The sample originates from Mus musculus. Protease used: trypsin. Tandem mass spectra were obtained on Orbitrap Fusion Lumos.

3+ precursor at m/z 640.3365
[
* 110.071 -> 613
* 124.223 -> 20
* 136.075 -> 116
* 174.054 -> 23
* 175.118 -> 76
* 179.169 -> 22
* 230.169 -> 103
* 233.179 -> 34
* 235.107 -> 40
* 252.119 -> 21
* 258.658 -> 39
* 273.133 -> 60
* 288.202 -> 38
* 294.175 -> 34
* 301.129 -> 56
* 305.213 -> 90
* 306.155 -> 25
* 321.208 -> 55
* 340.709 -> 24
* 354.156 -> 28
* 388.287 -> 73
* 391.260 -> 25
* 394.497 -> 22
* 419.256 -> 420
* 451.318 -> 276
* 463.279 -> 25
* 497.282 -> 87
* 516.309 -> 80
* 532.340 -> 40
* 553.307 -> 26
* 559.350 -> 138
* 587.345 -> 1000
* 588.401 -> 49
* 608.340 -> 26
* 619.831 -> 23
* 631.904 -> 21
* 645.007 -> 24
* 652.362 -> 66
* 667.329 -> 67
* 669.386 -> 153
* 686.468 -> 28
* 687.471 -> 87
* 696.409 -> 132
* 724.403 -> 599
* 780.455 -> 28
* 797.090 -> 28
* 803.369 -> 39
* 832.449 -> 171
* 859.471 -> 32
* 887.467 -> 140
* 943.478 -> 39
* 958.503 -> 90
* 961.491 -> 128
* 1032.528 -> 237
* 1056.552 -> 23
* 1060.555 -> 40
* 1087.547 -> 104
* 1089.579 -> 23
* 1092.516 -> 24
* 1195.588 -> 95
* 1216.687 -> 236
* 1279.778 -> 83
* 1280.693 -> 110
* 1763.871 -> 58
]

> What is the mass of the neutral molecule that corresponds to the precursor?
1917.988 Da. Working: subtract the proton mass 1.00728 from the m/z, then multiply by 3.

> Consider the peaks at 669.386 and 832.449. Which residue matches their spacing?
The residue mass of tyrosine (Y) is 163.063, which matches the gap of 163.063.

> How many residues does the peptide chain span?
Number of residues: 10.

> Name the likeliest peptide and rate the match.
(tmtpro)-NPAHYAEYW(diox)K(tmtpro)
How sure: very likely

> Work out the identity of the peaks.
110.07: imm H
136.08: imm Y
235.11: int(YA)
273.13: int(HY-CO)
301.13: int(HY)
305.21: cleaved tag
306.16: int(PAH)
391.26: a1+
419.26: b1+
451.32: y1+
516.31: b2+
559.35: a3+
587.35: b3+
652.36: y2-NH3+
669.39: y2+
696.41: a4+
724.40: b4+
832.45: y3+
859.47: a5+
887.47: b5+
943.48: y4-H2O+
958.50: b6+
961.49: y4+
1032.53: y5+
1087.55: b7+
1195.59: y6+

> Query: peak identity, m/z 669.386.
The ion y2+ gives the peak at m/z 669.386; it corresponds to the last 2 residues (WK), charge 1+.

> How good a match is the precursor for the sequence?
Theoretical m/z = 640.3363, thus error = +0.3 ppm.

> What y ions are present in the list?
y1, y2, y3, y4, y5 and y6.

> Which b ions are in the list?
b1, b2, b3, b4, b5, b6 and b7.